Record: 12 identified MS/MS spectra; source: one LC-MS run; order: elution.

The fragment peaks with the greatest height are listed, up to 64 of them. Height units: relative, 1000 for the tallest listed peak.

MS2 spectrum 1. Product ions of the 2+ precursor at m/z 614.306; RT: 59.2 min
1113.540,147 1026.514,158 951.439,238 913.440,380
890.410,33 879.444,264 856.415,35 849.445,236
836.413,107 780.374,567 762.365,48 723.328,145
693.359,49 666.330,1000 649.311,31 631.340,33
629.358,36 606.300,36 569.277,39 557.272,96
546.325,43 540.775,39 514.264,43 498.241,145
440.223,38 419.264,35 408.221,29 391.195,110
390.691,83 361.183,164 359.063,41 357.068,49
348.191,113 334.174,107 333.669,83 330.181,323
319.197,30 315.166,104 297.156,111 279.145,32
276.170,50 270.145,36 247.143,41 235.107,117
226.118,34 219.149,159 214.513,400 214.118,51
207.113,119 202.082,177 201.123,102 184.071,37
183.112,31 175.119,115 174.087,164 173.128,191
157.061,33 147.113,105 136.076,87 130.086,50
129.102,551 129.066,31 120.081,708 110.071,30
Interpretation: NSIGYM[Oxidation]NLATK - confident
Chemical formula: C52H86N14O18S
Share of listed intensity explained: 27%
Order not shown by the fragments: N1-S2, N7-L8, A9-T10
Labelled peaks: y1-H2O+ 129.102; y8+ 913.440; y8-CH4SO+ 849.445; b2+ 202.082; a2+ 174.087; y9+ 1026.514; b3-H2O+ 297.156; y1+ 147.113; b3+ 315.166; immonium Y 136.076; y1-NH3+ 130.086; y6+ 693.359; y5+ 546.325; b2-H2O+ 184.071; y6-CH4SO+ 629.358; y7+ 856.415; y3+ 319.197

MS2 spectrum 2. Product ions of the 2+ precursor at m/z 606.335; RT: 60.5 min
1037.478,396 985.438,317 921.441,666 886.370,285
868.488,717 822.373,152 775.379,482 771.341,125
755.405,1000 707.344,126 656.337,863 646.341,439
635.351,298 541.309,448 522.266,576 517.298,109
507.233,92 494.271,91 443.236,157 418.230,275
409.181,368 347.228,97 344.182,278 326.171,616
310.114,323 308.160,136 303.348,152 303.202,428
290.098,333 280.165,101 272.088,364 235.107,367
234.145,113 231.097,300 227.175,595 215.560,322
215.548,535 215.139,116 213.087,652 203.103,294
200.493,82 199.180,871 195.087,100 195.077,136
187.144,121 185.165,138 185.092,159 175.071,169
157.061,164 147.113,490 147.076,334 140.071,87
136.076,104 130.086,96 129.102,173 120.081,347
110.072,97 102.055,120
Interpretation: ETILVDGHISK - confident
Chemical formula: C53H90N14O18
Share of listed intensity explained: 39%
Order not shown by the fragments: E1-T2, G7-H8
Labelled peaks: y7+ 755.405; y6+ 656.337; y8+ 868.488; b2-H2O+ 213.087; b3-H2O+ 326.171; y1+ 147.113; y5+ 541.309; VDGH internal 409.181; DGH internal 310.114; b2+ 231.097; a2+ 203.103; b3+ 344.182; y1-H2O+ 129.102; a1+ 102.055; y2+ 234.145; immonium H 110.072; y3+ 347.228; y1-NH3+ 130.086

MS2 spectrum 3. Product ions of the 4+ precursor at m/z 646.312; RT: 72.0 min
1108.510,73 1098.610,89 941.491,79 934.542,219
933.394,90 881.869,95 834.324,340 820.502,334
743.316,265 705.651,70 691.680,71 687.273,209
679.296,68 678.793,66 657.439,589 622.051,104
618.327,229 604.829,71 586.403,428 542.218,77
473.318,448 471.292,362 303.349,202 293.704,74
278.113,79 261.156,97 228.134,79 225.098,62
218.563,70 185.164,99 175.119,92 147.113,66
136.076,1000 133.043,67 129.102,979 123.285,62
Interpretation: VKIEGHC[Carbamidomethyl]DASGSDEYNYALGLKR - fairly confident
Chemical formula: C110H172N32O38S
Share of listed intensity explained: 53%
Order not shown by the fragments: V1-D13, G20-K22
Labelled peaks: immonium Y 136.076; y6+ 657.439; y4+ 473.318; y5+ 586.403; y7+ 820.502; b14++ 743.316; y8+ 934.542; b16++ 881.869; y1+ 175.119; YN internal 278.113; y5++ 293.704; y10-H2O++ 604.829; b13++ M+1 679.296; immonium C(cam) 133.043; b13++ 678.793

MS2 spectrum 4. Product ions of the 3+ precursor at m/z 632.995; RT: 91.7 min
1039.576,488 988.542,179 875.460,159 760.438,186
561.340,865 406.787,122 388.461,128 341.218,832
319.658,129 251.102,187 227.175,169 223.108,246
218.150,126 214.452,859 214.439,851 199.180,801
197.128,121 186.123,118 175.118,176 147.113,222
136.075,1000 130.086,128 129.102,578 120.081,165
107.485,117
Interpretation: YSTAGKDSVLDAQPVFAK - fairly confident
Chemical formula: C85H133N21O28
Share of listed intensity explained: 45%
Order not shown by the fragments: Y1-S2, T3-V9, A12-Q13, P14-F16
Labelled peaks: immonium Y 136.075; y5+ 561.340; y1-H2O+ 129.102; a2+ 223.108; y1+ 147.113; b2+ 251.102; y7+ 760.438; y9+ 988.542; immonium F 120.081; y8+ 875.460; y1-NH3+ 130.086; y2+ 218.150

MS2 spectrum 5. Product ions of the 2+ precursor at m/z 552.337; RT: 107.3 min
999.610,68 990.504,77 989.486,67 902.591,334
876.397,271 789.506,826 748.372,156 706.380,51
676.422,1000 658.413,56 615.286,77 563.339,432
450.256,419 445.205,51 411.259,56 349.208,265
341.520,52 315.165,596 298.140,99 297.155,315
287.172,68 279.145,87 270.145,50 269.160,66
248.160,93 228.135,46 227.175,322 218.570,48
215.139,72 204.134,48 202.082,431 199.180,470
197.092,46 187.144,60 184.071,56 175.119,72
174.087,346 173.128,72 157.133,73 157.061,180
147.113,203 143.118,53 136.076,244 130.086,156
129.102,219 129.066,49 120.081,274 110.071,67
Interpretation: NSLILLTTTK - confident
Chemical formula: C49H90N12O16
Share of listed intensity explained: 74%
Order not shown by the fragments: N1-S2
Labelled peaks: y6+ 676.422; y7+ 789.506; b3+ 315.165; LI-CO internal 199.180; y5+ 563.339; b2+ 202.082; y4+ 450.256; a2+ 174.087; y8+ 902.591; LI internal 227.175; b3-H2O+ 297.155; y3+ 349.208; y1-H2O+ 129.102; y1+ 147.113; y1-NH3+ 130.086; b3-NH3+ 298.140; y2+ 248.160; LT internal 215.139; a3+ 287.172; LT-CO internal 187.144; y6-H2O+ 658.413; b2-H2O+ 184.071

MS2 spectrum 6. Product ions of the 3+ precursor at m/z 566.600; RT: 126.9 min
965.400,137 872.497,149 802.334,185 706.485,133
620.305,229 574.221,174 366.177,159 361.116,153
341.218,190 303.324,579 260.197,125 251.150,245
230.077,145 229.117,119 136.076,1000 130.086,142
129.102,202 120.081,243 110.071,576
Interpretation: DLHYSADYIDNMLK - fairly confident
Chemical formula: C75H112N18O25S
Share of listed intensity explained: 70%
Order not shown by the fragments: D1-L2, Y4-D7, D10-M12, L13-K14
Labelled peaks: immonium Y 136.076; immonium H 110.071; LH internal 251.150; y5+ 620.305; y1-H2O+ 129.102; b7+ 802.334; b3+ 366.177; DNM internal 361.116; DN internal 230.077; y1-NH3+ 130.086; b8+ 965.400; y2+ 260.197; b2+ 229.117

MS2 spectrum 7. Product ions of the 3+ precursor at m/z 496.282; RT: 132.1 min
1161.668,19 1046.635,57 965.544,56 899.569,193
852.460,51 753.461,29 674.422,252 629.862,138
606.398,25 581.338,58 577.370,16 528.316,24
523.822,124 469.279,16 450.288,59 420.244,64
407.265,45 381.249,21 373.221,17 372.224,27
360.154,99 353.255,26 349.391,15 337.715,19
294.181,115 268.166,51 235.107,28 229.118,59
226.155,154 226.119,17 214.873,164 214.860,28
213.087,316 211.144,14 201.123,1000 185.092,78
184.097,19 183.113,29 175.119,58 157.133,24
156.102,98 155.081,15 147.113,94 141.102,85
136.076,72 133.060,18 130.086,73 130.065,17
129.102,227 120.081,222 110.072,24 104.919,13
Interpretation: DIPDFPKPGIIFK - confident
Chemical formula: C73H111N15O18
Share of listed intensity explained: 80%
Order not shown by the fragments: D1-I2, P6-K7, G9-I10
Labelled peaks: a2+ 201.123; PD internal 213.087; y6+ 674.422; y1-H2O+ 129.102; immonium F 120.081; y8+ 899.569; PK internal 226.155; y11++ 629.862; y9++ 523.822; y2+ 294.181; PDF internal 360.154; y1+ 147.113; PD-CO internal 185.092; y1-NH3+ 130.086; y11+++ 420.244; b2+ 229.118; y8++ 450.288; y10++ 581.338; y9+ 1046.635; PGI internal 268.166; y3+ 407.265; PKPGII internal 606.398; PGIIF internal 528.316; PGII internal 381.249; y6++ 337.715; y10+ 1161.668; FPK internal 373.221; y5+ 577.370; PG internal 155.081; IP internal 211.144

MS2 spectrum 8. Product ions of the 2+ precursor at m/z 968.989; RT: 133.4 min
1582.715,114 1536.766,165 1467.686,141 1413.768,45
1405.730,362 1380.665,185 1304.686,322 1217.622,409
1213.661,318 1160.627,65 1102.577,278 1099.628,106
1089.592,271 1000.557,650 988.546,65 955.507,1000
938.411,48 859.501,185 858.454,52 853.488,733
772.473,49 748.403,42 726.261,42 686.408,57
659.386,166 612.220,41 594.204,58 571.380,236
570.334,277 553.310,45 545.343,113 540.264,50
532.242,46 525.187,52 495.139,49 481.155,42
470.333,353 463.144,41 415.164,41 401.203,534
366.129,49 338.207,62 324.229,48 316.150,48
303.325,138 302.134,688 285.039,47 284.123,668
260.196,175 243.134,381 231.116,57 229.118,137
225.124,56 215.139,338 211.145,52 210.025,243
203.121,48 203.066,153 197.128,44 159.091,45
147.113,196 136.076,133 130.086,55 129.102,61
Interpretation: DSVVMTSGATESINWVIK - confident
Chemical formula: C84H137N21O29S
Share of listed intensity explained: 37%
Order not shown by the fragments: D1-S2, S7-G8, W15-V16
Labelled peaks: b3+ 302.134; b3-H2O+ 284.123; b4+ 401.203; y13+ 1405.730; y12+ 1304.686; y9+ 1089.592; y1+ 147.113; y7+ 859.501; y2+ 260.196; y5+ 659.386; y14+ 1536.766; b2+ 203.066; y4+ 545.343; y10+ 1160.627; y8+ 988.546; y1-H2O+ 129.102; y1-NH3+ 130.086; y6+ 772.473; b5+ 532.242; immonium W 159.091

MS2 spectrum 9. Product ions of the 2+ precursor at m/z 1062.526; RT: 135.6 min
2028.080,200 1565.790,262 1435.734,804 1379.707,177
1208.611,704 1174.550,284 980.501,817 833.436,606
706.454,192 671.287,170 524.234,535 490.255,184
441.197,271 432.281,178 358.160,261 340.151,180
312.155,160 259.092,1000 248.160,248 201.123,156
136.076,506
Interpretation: EEVTTEGGLDIFSNAEALTK - fairly confident
Chemical formula: C91H146N22O36
Share of listed intensity explained: 68%
Order not shown by the fragments: T4-E6, G7-L9, D10-I11, S13-E16, A17-L18, T19-K20
Labelled peaks: b2+ 259.092; y9+ 980.501; y14+ 1435.734; y11+ 1208.611; y8+ 833.436; b4-H2O+ 441.197; b3+ 358.160; y2+ 248.160; b3-H2O+ 340.151; y4+ 432.281; b6-H2O+ 671.287; VT internal 201.123

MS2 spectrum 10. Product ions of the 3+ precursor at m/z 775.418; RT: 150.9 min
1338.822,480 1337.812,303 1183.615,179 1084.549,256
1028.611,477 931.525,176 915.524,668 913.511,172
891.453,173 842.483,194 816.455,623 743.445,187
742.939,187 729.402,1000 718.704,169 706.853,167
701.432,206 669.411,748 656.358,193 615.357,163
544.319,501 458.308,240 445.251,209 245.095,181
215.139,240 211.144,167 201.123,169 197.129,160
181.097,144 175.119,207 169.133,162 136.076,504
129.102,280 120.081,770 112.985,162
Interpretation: M[Oxidation]PAFFETFPVILVDKDGIIR - confident
Chemical formula: C110H170N24O29S
Share of listed intensity explained: 55%
Order not shown by the fragments: M1-P2, A3-F4, F5-T7, P9-I11, K15-D16, G17-I19
Labelled peaks: immonium F 120.081; y12++ 669.411; y8+ 915.524; y7+ 816.455; y12+ M+1 1338.822; y9+ 1028.611; y12+ 1337.812; y4+ 458.308; y1+ 175.119; y6+ 701.432; y13++ M+1 743.445; y13++ 742.939; b2+ 245.095; y16++ 931.525; PV-CO internal 169.133; PV internal 197.129; b2-CH4SO+ 181.097

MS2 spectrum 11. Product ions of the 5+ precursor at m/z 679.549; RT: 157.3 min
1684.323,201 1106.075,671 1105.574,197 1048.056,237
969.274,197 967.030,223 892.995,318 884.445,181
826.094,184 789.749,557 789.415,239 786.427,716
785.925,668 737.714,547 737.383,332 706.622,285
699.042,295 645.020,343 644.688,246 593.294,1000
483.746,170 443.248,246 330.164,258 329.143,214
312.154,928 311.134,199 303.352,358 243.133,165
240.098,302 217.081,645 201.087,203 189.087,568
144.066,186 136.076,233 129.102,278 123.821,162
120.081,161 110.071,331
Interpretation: DTLIEQAEQGVDYFTIHAGLLLHHVPM[Oxidation]TTK - fairly confident
Chemical formula: C152H237N39O47S
Share of listed intensity explained: 78%
Order not shown by the fragments: D1-T2, E5-Q9, G10-V11, T15-I16, H17-L22, H23-V25, P26-K30
Labelled peaks: y5+ 593.294; b3-H2O+ 312.154; y14++ M+1 786.427; y14++ 785.925; b2+ 217.081; a2+ 189.087; y21+++ M+1 789.749; y19+++ M+1 737.714; y17+++ M+1 645.020; y19+++ 737.383; immonium H 110.071; y16++ 892.995; y18+++ 699.042; y1-H2O+ 129.102; b3+ 330.164; b4+ 443.248; y17+++ 644.688; y21+++ 789.415; y18++ 1048.056; immonium Y 136.076; EQA internal 329.143; AE internal 201.087; EQA-H2O internal 311.134; y19++ 1105.574; y8++ 483.746; IE internal 243.133; immonium F 120.081

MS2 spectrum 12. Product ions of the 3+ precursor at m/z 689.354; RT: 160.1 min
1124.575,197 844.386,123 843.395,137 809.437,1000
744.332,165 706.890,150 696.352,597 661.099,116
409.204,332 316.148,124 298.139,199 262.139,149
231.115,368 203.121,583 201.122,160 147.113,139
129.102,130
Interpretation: MVIDGGNGVVDTVISSIFDK - fairly confident
Chemical formula: C90H148N22O31S
Share of listed intensity explained: 92%
Order not shown by the fragments: M1-V2, I3-G8, D11-V13, S15-I17
Labelled peaks: y7+ 809.437; y6+ 696.352; a2+ 203.121; b2+ 231.115; y3+ 409.204; VDT-H2O internal 298.139; y10+ 1124.575; b8+ 744.332; TV internal 201.122; y2+ 262.139; y1+ 147.113; b9+ 843.395; y1-H2O+ 129.102; VDT internal 316.148

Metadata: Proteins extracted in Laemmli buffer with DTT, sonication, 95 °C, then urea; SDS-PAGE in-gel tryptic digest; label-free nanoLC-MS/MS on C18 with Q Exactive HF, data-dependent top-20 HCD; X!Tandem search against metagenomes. Recorded for this sample: organism: microbial mat metagenome (Epsilon- and Gammaproteobacteria); material: filamentous microbial biofilm; setting: shallow-water marine gas vent, about 3 m depth; extract: total protein, Laemmli buffer and urea, in-gel trypsin digest; method: label-free nanoLC-MS/MS, C18, Q Exactive HF, data-dependent acquisition. Proteins were subjected to digestion with trypsin.